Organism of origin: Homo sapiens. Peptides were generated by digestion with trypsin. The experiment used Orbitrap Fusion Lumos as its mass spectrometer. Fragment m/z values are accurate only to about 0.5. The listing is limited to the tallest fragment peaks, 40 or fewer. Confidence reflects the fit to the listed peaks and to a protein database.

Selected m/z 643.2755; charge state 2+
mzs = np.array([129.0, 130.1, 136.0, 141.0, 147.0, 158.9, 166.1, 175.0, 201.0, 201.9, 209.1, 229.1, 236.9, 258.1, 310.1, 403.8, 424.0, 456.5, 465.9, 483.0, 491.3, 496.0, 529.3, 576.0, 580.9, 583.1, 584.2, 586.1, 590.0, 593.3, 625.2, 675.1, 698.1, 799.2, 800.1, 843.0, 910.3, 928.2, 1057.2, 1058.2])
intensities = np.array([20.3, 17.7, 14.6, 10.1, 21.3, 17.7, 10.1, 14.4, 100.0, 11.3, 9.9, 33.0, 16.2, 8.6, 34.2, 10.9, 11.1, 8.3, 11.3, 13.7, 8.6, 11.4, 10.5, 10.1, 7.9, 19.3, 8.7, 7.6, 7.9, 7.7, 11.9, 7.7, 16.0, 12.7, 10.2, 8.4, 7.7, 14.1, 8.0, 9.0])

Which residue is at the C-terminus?
K (lysine).

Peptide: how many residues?
Number of residues: 11.

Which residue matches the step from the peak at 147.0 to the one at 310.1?
Observed 163.1, residue mass 163.1, matched to tyrosine (Y).

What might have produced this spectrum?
{"DLEETDSGEYK": "99%"}

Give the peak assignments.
{"201.0": "a2", "310.1": "y2", "229.1": "b2", "147.0": "y1", "129.0": "y1-18", "583.1": "y5", "698.1": "y6", "136.0": "immonium Y", "928.2": "y8", "799.2": "y7", "496.0": "y4", "529.3": "y9^2", "584.2": "y5 M+1", "1057.2": "y9", "910.3": "y8-18", "675.1": "a6", "586.1": "y10^2"}

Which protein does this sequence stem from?
Sialoadhesin (SIGLEC1, Q9BZZ2), residues 480 to 490.